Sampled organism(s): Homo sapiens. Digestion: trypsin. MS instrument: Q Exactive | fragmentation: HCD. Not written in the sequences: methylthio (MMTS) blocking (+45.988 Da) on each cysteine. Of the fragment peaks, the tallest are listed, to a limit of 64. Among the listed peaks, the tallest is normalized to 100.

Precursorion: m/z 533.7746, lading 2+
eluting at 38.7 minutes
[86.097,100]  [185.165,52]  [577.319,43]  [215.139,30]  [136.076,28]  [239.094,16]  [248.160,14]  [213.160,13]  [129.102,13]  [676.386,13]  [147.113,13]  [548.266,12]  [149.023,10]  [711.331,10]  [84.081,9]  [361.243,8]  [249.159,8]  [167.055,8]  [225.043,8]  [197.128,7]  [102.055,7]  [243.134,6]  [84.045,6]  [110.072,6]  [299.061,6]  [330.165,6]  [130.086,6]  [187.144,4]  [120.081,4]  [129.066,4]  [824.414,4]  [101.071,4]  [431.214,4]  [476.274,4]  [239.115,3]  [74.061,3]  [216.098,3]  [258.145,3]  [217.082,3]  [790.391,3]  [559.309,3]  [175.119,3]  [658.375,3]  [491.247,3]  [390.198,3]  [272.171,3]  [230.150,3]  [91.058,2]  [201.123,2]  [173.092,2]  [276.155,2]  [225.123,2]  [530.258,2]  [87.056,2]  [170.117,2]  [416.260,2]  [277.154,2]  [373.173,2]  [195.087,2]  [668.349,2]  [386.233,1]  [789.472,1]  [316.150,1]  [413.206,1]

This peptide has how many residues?
Number of residues: 9.

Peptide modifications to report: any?
Modifications to report: none.

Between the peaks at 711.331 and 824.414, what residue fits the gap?
Difference 113.083, in line with leucine or isoleucine (L/I) (residue mass 113.084).

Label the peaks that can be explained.
147.113 -> y1; 276.155 -> y2; 390.198 -> y3; 491.247 -> y4; 548.266 -> y5; 711.331 -> y6; 824.414 -> y7; 243.134 -> b2; 129.102 -> y1-H2O; 130.086 -> y1-NH3; 258.145 -> y2-H2O; 373.173 -> y3-NH3; 530.258 -> y5-H2O; 225.123 -> b2-H2O; 102.055 -> a1; 215.139 -> a2; 216.098 -> TN internal; 249.159 -> LY-CO internal; 277.154 -> LY internal; 74.061 -> immonium T; 84.045 -> immonium E-H2O; 84.081 -> immonium K-NH3; 86.097 -> immonium L/I; 87.056 -> immonium N; 136.076 -> immonium Y

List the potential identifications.
1. EILYGTNEK	99%

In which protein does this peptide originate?
Calcium-binding protein 39 (CAB39, Q9Y376), residues 52 to 60.

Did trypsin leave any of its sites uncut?
Count: 0.

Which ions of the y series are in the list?
y1, y2, y3, y4, y5, y6 and y7.